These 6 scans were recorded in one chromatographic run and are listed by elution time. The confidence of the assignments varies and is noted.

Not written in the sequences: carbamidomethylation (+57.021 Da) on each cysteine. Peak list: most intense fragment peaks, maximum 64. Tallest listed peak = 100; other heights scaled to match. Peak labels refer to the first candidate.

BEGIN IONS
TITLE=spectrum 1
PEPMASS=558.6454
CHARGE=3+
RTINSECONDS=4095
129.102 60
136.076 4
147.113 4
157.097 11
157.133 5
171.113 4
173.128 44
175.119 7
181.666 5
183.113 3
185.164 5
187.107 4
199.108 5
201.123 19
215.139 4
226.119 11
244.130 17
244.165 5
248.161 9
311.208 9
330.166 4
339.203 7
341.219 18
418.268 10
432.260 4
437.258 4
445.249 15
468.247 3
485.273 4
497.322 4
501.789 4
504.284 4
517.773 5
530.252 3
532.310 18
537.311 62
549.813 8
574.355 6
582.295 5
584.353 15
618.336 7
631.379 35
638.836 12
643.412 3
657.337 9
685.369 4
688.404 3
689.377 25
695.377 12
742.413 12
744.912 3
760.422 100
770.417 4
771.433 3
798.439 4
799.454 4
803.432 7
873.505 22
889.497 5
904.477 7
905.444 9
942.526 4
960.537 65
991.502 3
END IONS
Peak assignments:
mz,ion
147.113,y1
244.165,y2
341.219,y3
171.113,y3++
504.284,y4
688.404,y6
991.502,y9
584.353,b6
129.102,y1-H2O
244.130,y4-NH3++
136.076,Imm-Y
Peptide: RILSGGVDSTALYPPK, 0.90
Modified residues: none; Precursor error: -0.3 ppm; Bonds covered: 7 of 15

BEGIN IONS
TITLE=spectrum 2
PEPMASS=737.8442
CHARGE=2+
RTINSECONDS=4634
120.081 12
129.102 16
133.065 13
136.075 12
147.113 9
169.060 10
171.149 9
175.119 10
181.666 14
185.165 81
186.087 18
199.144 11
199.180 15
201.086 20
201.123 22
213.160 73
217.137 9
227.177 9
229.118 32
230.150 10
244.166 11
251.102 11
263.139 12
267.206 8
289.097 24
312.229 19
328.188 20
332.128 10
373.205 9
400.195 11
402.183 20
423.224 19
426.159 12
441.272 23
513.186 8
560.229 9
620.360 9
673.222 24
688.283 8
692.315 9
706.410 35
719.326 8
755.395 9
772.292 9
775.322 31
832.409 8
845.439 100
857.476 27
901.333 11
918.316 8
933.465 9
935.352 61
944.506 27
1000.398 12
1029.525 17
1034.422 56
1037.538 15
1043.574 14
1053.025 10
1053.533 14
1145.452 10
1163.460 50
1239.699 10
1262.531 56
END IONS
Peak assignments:
mz,ion
263.139,y2
400.195,y3
560.229,y4
688.283,y5
775.322,y6
935.352,y7
1034.422,y8
1163.460,y9
1262.531,y10
213.160,b2
312.229,b3
441.272,b4
918.316,y7-NH3
1145.452,y9-H2O
185.165,a2
171.149,internal VV-CO
199.144,internal VV
201.123,internal VE-CO
229.118,internal VE
289.097,internal QC
328.188,internal VVE
426.159,internal QCH
513.186,internal SQCH
120.081,Imm-F
Peptide: IVVEVCSQCHPF, 0.99
Modified residues: only the fixed ones; Precursor error: -0.4 ppm; Bonds covered: 9 of 11

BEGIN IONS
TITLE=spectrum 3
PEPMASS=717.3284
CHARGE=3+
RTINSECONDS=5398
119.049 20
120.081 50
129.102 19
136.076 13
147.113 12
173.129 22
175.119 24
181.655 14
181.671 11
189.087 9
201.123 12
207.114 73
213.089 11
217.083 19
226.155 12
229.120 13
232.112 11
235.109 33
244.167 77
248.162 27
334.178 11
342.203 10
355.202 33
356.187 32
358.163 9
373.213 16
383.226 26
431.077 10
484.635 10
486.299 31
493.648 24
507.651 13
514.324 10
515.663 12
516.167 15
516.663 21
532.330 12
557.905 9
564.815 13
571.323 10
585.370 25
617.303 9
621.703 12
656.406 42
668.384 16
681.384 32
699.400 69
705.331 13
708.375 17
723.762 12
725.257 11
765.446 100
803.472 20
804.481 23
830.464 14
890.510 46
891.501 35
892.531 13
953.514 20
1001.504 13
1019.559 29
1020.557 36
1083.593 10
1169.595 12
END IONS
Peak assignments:
mz,ion
175.119,y1
668.384,y6
765.446,y7
383.226,y7++
953.514,y9
1169.595,y11
235.109,b2
334.178,b3
705.331,y13-H2O++
207.114,a2
355.202,internal PGSL
358.163,internal VEE
120.081,Imm-F
Peptide: SFVECVEESEGMPGSLVHR picked at isotope +1, 0.80

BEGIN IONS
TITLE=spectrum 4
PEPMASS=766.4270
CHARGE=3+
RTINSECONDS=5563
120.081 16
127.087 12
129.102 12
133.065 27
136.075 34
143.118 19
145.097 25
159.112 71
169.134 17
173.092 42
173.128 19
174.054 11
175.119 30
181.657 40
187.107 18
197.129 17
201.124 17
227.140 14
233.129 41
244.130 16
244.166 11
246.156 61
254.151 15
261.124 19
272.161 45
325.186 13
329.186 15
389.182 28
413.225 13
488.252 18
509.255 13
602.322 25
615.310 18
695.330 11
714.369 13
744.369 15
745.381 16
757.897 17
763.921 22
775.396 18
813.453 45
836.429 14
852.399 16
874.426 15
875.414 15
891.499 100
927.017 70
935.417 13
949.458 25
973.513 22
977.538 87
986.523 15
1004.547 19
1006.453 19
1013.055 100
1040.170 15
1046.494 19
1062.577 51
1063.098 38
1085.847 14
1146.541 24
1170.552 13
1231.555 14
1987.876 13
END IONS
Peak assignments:
mz,ion
175.119,y1
246.156,y2
602.322,y5
615.310,y11++
763.921,y14++
813.453,y15++
891.499,y17++
927.017,y18++
977.538,y19++
1013.055,y20++
173.092,b2
272.161,b3
1004.547,y20-NH3++
254.151,b3-H2O
325.186,b4-H2O
145.097,a2
244.166,a3
244.130,internal ATA
Peptide: TAVATAGVVLIATSARPDQLDAR picked at isotope +1, 0.99
Modified residues: none; Bonds covered: 11 of 22

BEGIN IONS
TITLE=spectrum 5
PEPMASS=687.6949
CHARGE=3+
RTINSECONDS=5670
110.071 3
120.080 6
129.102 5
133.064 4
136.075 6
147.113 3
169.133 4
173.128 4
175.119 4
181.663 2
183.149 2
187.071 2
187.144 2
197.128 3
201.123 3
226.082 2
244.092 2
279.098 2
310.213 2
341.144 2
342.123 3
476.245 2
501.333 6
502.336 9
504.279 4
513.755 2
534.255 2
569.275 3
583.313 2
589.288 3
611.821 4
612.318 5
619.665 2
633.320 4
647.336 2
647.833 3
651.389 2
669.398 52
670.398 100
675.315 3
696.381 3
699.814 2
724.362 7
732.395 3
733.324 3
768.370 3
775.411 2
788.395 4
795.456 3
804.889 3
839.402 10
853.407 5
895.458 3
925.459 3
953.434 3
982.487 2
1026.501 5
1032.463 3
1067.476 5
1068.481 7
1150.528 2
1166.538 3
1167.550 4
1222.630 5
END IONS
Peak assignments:
mz,ion
175.119,y1
504.279,y4
724.362,y6
839.402,y7
953.434,y8
1067.476,y9
1166.538,y10
633.320,y11++
187.071,b2
583.313,b6
696.381,b7
795.456,b8
136.075,Imm-Y
1068.481,y9 13C
1167.550,y10 13C
Peptide: EGLSPVIVVVNNDGYTVER picked at isotope +1, 0.99
Modified residues: none; Bonds covered: 11 of 18

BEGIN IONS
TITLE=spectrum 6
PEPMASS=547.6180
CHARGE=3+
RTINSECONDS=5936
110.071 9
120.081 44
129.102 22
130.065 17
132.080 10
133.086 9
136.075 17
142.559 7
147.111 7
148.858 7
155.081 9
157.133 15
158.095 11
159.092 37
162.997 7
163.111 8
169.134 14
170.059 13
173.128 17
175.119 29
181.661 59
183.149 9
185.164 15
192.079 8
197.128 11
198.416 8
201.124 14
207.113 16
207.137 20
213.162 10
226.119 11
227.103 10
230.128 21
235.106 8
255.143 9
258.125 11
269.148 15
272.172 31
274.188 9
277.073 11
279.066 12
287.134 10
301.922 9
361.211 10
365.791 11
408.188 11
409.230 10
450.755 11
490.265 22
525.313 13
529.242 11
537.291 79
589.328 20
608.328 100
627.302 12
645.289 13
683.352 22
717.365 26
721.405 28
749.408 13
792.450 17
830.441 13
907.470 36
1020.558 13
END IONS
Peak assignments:
mz,ion
175.119,y1
272.172,y2
409.230,y3
537.291,y5
269.148,y5++
608.328,y6
721.405,y7
361.211,y7++
792.450,y8
907.470,y9
1020.558,y10
258.125,b2
158.095,y1-NH3
255.143,y2-NH3
683.352,y13-NH3++
230.128,a2
207.113,internal SF-CO
235.106,internal SF
287.134,internal AQS
110.071,Imm-H
120.081,Imm-F
159.092,Imm-W
Peptide: WAQSFLDALAGAHPR picked at isotope +1, 0.99
Modified residues: none; Bonds covered: 10 of 14

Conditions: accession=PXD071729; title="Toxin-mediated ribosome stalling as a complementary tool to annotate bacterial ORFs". The sample was prepared from Mycobacterium tuberculosis H37Rv. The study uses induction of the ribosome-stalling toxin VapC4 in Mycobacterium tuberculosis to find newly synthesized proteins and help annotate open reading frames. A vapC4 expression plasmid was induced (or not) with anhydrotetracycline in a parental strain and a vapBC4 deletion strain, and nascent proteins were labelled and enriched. The peptides result from digestion with trypsin. MS used: Orbitrap Eclipse.